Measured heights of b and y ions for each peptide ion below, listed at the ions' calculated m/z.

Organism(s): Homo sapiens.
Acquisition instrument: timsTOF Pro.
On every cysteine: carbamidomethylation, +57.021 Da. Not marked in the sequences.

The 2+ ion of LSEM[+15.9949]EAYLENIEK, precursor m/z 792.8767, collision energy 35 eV
pic 276.16 / 37 y2
pic 330.17 / 41 b3
pic 389.24 / 60 y3
pic 477.20 / 34 b4
pic 503.28 / 100 y4
pic 606.24 / 22 b5
pic 632.32 / 47 y5
pic 677.28 / 36 b6
pic 745.41 / 44 y6
pic 840.34 / 17 b7
pic 908.47 / 49 y7
pic 953.43 / 35 b8
pic 979.51 / 32 y8
pic 1108.55 / 15 y9
pic 1384.63 / 12 y11
pic 1438.64 / 35 b12

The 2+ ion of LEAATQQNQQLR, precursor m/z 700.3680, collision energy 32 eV
pic 243.13 / 46 b2
pic 288.20 / 44 y2
pic 314.17 / 91 b3
pic 385.21 / 47 b4
pic 416.26 / 86 y3
pic 486.26 / 44 b5
pic 544.32 / 100 y4
pic 614.31 / 50 b6
pic 658.36 / 94 y5
pic 742.37 / 32 b7
pic 786.42 / 91 y6
pic 856.42 / 21 b8
pic 914.48 / 39 y7
pic 984.47 / 14 b9
pic 1015.53 / 39 y8
pic 1086.57 / 44 y9
pic 1112.53 / 27 b10
pic 1157.60 / 87 y10
pic 1225.62 / 67 b11

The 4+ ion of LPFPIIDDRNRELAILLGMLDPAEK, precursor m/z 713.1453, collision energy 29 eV
pic 358.21 / 42 b3
pic 444.25 / 74 y4
pic 487.25 / 58 y9^2+
pic 672.36 / 39 y6
pic 796.46 / 45 b7
pic 803.40 / 17 y7
pic 825.95 / 88 b14^2+
pic 860.42 / 34 y8
pic 882.49 / 92 b15^2+
pic 911.49 / 100 b8

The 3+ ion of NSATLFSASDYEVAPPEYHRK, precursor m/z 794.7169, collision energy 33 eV
pic 273.12 / 58 b3
pic 374.17 / 34 b4
pic 463.75 / 79 y7^2+
pic 487.25 / 43 b5
pic 499.26 / 21 y8^2+
pic 603.34 / 43 y4
pic 634.32 / 44 b6
pic 694.85 / 50 y11^2+
pic 752.36 / 51 y12^2+
pic 792.39 / 31 b8
pic 795.88 / 45 y13^2+
pic 829.43 / 28 y6
pic 831.40 / 27 y14^2+
pic 874.92 / 64 y15^2+
pic 926.48 / 52 y7
pic 948.45 / 75 y16^2+
pic 994.45 / 32 b10
pic 997.52 / 28 y8
pic 1004.99 / 100 y17^2+
pic 1055.52 / 46 y18^2+
pic 1091.03 / 56 y19^2+
pic 1134.55 / 30 y20^2+
pic 1157.51 / 30 b11
pic 1225.63 / 17 y10
pic 1590.75 / 5 y13

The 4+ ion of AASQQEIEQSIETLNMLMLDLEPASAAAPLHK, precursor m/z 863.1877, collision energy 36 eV
pic 284.17 / 100 y2
pic 358.17 / 49 b4
pic 397.73 / 91 y8^2+
pic 481.77 / 84 y10^2+
pic 565.35 / 72 y5
pic 615.27 / 68 b6
pic 707.42 / 38 y7
pic 716.89 / 46 y14^2+
pic 728.36 / 37 b7
pic 782.41 / 73 y15^2+
pic 838.96 / 74 y16^2+
pic 857.40 / 58 b8
pic 865.49 / 80 y9
pic 904.48 / 70 y17^2+
pic 961.50 / 82 y18^2+
pic 962.54 / 13 y10
pic 985.46 / 7 b9
pic 1018.04 / 60 y19^2+
pic 1068.56 / 47 y20^2+
pic 1133.08 / 57 y21^2+
pic 1319.70 / 28 y13
pic 1432.78 / 20 y14

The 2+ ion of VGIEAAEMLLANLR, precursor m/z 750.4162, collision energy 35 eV
pic 288.20 / 50 y2
pic 399.22 / 55 b4
pic 402.25 / 45 y3
pic 470.26 / 65 b5
pic 473.28 / 33 y4
pic 541.30 / 35 b6
pic 586.37 / 100 y5
pic 670.34 / 53 b7
pic 699.45 / 34 y6
pic 801.38 / 40 b8
pic 830.49 / 28 y7
pic 914.47 / 50 b9
pic 959.53 / 35 y8
pic 1030.57 / 23 y9
pic 1101.61 / 11 y10
pic 1212.63 / 14 b12
pic 1230.65 / 9 y11

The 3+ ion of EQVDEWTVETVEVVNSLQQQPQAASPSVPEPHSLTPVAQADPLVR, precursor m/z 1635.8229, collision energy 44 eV
pic 484.32 / 30 y4
pic 913.99 / 88 y17^2+
pic 987.44 / 37 b8
pic 1099.08 / 100 y21^2+
pic 1643.78 / 13 b14

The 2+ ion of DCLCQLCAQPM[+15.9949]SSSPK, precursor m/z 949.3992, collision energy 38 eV
pic 389.15 / 81 b3
pic 677.24 / 45 b5
pic 749.35 / 100 y7
pic 790.32 / 46 b6
pic 877.41 / 8 y8
pic 948.45 / 62 y9
pic 950.35 / 8 b7
pic 1221.56 / 62 y11
pic 1509.65 / 41 y13

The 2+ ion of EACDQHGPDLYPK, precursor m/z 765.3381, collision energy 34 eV
pic 244.17 / 61 y2
pic 361.12 / 57 b3
pic 407.23 / 100 y3
pic 520.31 / 66 y4
pic 604.20 / 53 b5
pic 741.26 / 55 b6
pic 789.41 / 47 y7
pic 798.28 / 71 b7
pic 895.34 / 47 b8
pic 926.47 / 38 y8
pic 1010.36 / 48 b9
pic 1123.45 / 69 b10
pic 1169.56 / 32 y10
pic 1286.51 / 58 b11

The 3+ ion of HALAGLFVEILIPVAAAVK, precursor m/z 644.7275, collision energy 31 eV
pic 393.22 / 25 b4
pic 405.24 / 82 b8^2+
pic 526.30 / 90 b10^2+
pic 563.33 / 62 b6
pic 655.41 / 100 y7
pic 710.40 / 62 b7
pic 768.50 / 40 y8
pic 770.48 / 58 y15^2+
pic 809.47 / 39 b8
pic 881.58 / 29 y9
pic 938.51 / 69 b9
pic 1123.71 / 13 y11
pic 1164.68 / 30 b11

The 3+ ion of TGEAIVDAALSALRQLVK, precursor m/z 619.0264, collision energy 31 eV
pic 288.12 / 100 b3
pic 359.16 / 58 b4
pic 414.28 / 72 y7^2+
pic 472.24 / 86 b5
pic 549.85 / 70 y10^2+
pic 585.37 / 45 y11^2+
pic 642.89 / 57 y12^2+
pic 643.42 / 37 y5
pic 692.42 / 46 y13^2+
pic 748.96 / 65 y14^2+
pic 756.51 / 32 y6
pic 784.48 / 50 y15^2+
pic 805.45 / 38 b16^2+
pic 827.55 / 84 y7
pic 849.00 / 43 y16^2+
pic 877.51 / 59 y17^2+
pic 914.58 / 43 y8
pic 1027.66 / 37 y9
pic 1098.70 / 59 y10
pic 1284.76 / 21 y12